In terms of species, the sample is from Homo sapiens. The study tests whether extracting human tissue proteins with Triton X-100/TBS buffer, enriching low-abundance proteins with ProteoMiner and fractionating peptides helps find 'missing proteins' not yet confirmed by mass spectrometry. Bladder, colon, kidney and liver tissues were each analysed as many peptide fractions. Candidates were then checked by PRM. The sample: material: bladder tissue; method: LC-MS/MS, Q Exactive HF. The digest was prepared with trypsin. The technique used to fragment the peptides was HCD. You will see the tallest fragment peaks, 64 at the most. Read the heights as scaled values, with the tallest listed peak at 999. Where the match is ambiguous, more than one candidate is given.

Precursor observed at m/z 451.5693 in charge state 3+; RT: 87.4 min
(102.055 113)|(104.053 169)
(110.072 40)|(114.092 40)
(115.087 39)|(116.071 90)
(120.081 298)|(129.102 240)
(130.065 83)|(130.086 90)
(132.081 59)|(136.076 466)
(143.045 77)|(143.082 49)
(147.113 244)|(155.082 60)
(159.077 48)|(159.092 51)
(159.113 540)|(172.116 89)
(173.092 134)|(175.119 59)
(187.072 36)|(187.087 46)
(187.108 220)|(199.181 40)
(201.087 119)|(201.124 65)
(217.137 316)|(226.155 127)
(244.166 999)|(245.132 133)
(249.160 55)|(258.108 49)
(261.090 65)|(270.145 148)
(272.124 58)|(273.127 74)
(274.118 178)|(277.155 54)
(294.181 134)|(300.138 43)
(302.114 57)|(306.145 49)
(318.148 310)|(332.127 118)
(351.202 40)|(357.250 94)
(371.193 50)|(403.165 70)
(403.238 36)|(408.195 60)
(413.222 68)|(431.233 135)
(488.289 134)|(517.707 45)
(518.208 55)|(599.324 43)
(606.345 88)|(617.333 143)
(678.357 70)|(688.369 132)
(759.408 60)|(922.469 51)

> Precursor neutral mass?
1351.686 Da, the result of (m/z minus 1.00728) times 3.

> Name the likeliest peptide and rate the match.
- SVMLYAAEMIPK - almost certain

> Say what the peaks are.
- 244.166: y2
- 159.113: a2
- 136.076: Y immonium
- 217.137: int. ML-CO
- 318.148: b3
- 147.113: y1
- 129.102: y1-H2O
- 187.108: b2
- 104.053: M immonium
- 617.333: y5
- 431.233: b4
- 488.289: y4
- 173.092: int. AE-CO
- 245.132: int. ML
- 688.369: y6
- 226.155: y2-H2O
- 201.087: int. AE
- 332.127: int. AEM
- 102.055: E immonium
- 357.250: y3
- 130.086: y1-NH3
- 403.165: int. AAEM
- 413.222: b4-H2O
- 261.090: int. EM
- 759.408: y7
- 408.195: int. MLY
- 272.124: int. AAE
- 249.160: int. LY-CO
- 277.155: int. LY
- 922.469: y8
- 143.082: int. AA
- 306.145: int. YAA
- 599.324: y5-H2O
- 300.138: b3-H2O
- 115.087: int. AA-CO
- 403.238: a4

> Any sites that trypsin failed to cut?
Missed cleavages: none.

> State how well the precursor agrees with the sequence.
Since the calculated m/z is 451.5699, the error works out to -1.4 ppm.

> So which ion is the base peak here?
The ion y2 gives the peak at m/z 244.166; it corresponds to the last 2 residues (PK), charge 1+.

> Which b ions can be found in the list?
b2, b3 and b4.